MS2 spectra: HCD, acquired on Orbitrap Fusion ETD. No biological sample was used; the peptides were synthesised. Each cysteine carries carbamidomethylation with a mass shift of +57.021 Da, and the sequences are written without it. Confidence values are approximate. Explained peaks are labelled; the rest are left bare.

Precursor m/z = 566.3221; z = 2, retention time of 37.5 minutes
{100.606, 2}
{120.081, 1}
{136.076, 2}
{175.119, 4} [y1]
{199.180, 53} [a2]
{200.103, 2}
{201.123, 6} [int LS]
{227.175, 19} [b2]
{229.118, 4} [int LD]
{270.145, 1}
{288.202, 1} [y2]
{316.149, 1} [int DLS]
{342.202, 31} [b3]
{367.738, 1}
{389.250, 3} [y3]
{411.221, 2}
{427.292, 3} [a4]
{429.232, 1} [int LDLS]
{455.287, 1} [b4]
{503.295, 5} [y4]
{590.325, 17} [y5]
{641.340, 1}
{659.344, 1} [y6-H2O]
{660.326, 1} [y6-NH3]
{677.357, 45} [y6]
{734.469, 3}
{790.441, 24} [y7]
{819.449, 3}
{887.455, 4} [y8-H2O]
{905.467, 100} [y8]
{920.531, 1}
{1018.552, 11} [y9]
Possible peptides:
#1 LLDLSSNTLR (prob. 0.99)
Theoretical neutral mass: 1130.6295 Da
Error: +0.1 ppm
Precursor neutral mass: 1130.630 Da
Residues the ladder does not order: none